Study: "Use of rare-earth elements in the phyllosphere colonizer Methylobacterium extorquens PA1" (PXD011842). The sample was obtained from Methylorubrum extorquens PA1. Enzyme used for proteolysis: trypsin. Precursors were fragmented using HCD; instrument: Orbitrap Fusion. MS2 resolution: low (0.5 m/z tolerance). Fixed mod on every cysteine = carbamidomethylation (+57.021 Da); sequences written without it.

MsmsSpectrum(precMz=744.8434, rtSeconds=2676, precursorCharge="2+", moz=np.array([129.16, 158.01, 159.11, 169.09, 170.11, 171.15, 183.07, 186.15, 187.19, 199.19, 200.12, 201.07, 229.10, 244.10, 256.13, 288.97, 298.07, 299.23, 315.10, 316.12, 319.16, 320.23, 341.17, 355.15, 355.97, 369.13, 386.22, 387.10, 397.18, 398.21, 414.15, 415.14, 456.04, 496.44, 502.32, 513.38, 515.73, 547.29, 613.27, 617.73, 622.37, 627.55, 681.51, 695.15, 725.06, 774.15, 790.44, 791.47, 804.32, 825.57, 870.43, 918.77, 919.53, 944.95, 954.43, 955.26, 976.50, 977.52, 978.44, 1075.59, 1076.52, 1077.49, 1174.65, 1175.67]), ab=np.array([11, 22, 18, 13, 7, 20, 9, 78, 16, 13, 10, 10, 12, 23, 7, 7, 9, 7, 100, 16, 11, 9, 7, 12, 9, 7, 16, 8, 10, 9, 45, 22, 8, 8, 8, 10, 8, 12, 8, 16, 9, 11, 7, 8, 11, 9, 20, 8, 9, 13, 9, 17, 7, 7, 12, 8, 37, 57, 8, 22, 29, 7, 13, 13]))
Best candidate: NAEVVWCQEEPK
Match confidence: 0.99
Mods: only the fixed ones
Molecular formula: C64H97N17O22S
Precursor error: +0.5 ppm
Explained intensity: 44%
Order not shown by the fragments: N1-A2, C7-Q8, P11-K12
Peak assignments: [(244.10, "y(2)"), (502.32, "y(4)"), (790.44, "y(6)"), (976.50, "y(7)"), (1075.59, "y(8)"), (1174.65, "y(9)"), (186.15, "b(2)"), (315.10, "b(3)"), (414.15, "b(4)"), (513.38, "b(5)"), (129.16, "y(1)-H2O"), (169.09, "b(2)-NH3"), (397.18, "b(4)-NH3"), (681.51, "b(6)-H2O"), (386.22, "a(4)"), (159.11, "imm. W"), (791.47, "y(6) M+1")]